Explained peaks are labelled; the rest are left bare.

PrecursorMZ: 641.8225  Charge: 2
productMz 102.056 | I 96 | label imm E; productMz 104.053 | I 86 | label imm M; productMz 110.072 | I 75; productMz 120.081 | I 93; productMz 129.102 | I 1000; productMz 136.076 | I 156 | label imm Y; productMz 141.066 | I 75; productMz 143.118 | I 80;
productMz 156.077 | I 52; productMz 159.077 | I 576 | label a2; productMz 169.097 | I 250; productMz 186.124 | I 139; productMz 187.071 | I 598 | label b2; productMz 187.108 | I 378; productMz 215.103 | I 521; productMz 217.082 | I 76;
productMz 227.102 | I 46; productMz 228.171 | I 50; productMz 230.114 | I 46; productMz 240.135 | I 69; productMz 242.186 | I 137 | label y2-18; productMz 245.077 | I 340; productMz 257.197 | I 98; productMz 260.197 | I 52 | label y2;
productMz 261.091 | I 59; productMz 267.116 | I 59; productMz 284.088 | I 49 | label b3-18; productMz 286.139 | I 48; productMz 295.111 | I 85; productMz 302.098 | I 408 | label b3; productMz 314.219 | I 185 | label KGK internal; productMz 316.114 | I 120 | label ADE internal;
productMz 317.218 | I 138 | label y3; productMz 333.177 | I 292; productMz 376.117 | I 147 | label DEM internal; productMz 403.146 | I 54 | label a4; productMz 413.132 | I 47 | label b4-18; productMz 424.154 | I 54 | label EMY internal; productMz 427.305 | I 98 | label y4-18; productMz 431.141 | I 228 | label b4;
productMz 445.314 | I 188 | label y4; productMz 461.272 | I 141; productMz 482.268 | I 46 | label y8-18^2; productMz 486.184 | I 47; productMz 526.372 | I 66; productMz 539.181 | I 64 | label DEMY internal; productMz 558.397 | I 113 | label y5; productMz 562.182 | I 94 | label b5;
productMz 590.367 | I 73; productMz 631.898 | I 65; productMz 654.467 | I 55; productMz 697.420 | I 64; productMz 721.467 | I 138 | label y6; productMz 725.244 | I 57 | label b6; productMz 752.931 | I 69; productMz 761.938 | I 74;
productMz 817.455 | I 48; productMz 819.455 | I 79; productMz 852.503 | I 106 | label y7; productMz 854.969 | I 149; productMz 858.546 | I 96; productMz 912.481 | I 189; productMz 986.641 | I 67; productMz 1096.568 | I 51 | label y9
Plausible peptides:
* DADEMYLKGKL	near certain
Modifications: none
Molecular formula: C56H91N13O19S
Intensity explained: 44%
Backbone bonds with an ion: 8 of 10
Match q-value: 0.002

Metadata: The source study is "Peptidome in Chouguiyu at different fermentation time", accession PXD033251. The biological source of the sample is Siniperca chuatsi. Fish homogenised in 0.01 M HCl, ethanol precipitation of protein, desalting, lyophilisation, Oasis HLB and MCX cleanup; Easy-nLC 1200 C18 90 min gradient, Q Exactive HF-X positive mode, m/z 350-1500, data-dependent top-20 MS/MS. Sample conditions: material: fermented fish (Chouguiyu); treatment: spontaneous fermentation; time: 8 days fermentation; extract: peptide extract (0.01 M HCl, ethanol deproteinised). Measurement was carried out with no protease digestion. Precursor fragmentation: HCD.